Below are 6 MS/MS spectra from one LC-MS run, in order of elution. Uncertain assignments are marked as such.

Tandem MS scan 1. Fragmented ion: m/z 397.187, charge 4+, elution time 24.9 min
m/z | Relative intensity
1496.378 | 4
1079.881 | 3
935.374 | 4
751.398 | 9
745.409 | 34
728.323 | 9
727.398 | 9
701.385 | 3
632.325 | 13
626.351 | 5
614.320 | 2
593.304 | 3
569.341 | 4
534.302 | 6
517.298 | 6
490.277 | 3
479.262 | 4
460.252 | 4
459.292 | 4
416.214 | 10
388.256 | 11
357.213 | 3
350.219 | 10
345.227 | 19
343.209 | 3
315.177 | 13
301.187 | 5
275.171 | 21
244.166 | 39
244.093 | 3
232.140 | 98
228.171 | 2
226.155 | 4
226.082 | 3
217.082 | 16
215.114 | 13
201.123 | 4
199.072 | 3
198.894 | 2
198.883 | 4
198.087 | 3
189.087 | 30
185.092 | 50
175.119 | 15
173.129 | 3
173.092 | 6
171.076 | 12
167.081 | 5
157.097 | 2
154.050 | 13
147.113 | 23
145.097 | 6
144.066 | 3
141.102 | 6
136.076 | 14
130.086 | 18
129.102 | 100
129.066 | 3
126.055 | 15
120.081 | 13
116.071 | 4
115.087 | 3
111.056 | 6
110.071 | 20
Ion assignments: none made
Call: unassigned

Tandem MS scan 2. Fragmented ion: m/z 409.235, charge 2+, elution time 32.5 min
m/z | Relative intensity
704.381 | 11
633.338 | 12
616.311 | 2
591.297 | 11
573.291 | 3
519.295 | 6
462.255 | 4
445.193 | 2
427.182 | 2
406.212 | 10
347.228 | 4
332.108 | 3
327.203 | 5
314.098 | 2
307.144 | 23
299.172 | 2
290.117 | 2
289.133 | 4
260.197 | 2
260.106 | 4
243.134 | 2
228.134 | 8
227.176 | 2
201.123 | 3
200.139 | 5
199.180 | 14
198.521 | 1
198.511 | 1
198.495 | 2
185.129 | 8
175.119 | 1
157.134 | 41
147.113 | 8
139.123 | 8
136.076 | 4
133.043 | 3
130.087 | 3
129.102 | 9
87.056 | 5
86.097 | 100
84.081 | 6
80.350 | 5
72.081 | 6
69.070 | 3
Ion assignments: 147.113 is y1 +K, 307.144 is y2 +C(cam), 406.212 is y3 +V, 519.295 is y4 +L, 633.338 is y5 +N, 185.129 is b2 +AL, 299.172 is b3 +N, 129.102 is y1-H2O, 130.087 is y1-NH3, 289.133 is y2-H2O, 290.117 is y2-NH3, 616.311 is y5-NH3, 157.134 is a2, 200.139 is internal LN-CO, 228.134 is internal LN, 260.106 is internal VC(cam), 327.203 is internal NLV, 72.081 is immonium V, 84.081 is immonium K-NH3, 86.097 is immonium L/I, 87.056 is immonium N, 133.043 is immonium C(cam)
Call: ALNLVC(cam)K - highly likely
Calculated monoisotopic mass: 816.4528 Da
Explained intensity: 75%
Cleavages seen: 5 of 6
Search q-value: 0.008
From protein: phosphoglucomutase (alpha-D-glucose-1,6-bisphosphate-dependent) (A0A5K4FE41)
Residues: 544-550
Protein's organism: Schistosoma mansoni

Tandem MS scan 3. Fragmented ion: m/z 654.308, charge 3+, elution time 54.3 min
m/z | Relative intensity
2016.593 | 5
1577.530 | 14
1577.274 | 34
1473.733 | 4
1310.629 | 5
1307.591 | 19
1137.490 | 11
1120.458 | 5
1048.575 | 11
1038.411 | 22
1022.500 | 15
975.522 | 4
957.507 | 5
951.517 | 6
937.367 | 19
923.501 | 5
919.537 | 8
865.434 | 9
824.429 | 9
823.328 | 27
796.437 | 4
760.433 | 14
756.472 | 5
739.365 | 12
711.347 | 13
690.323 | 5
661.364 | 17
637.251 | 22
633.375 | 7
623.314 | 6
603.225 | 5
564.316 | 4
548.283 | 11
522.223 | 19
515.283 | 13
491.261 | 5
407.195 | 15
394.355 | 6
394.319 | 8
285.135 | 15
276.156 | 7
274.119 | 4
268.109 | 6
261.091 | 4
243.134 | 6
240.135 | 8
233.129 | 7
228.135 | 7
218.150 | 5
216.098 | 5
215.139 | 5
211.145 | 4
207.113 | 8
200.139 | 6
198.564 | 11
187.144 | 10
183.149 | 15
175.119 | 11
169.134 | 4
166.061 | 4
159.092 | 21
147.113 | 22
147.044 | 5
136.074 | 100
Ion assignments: none made
Call: none found

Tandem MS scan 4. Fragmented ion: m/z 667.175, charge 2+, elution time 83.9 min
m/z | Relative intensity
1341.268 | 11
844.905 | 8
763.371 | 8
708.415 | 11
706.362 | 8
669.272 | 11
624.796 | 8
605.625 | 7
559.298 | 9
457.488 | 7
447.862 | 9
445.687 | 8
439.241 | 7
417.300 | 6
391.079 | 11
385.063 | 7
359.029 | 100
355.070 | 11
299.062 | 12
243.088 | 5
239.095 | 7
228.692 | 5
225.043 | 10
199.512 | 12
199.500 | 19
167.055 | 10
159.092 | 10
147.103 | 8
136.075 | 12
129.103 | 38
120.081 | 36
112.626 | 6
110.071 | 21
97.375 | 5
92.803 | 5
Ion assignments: none made
Call: no confident match

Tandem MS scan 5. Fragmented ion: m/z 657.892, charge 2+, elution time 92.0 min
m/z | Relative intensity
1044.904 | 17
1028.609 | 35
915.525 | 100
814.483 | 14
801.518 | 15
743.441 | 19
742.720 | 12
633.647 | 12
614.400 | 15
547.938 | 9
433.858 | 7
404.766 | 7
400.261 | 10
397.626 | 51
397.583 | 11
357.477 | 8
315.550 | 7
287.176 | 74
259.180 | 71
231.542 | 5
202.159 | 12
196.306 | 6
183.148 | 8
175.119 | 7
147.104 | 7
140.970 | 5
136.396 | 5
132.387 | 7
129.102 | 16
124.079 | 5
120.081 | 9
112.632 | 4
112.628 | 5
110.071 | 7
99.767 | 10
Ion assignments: none made
Call: unidentified

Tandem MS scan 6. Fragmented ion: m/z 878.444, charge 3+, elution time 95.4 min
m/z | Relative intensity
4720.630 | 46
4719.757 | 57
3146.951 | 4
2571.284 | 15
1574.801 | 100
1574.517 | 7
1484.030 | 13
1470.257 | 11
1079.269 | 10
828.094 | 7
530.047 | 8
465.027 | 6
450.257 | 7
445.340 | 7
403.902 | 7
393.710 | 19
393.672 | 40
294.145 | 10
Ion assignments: none made
Call: no peptide assigned

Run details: Sample source (organism): Schistosoma mansoni. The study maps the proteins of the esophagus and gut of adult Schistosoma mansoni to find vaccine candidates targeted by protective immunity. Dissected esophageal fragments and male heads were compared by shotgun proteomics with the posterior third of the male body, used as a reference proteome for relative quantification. The sample: material: esophageal fragment; time: adult, 45 days after mouse infection. Enzymatic digestion was performed using trypsin.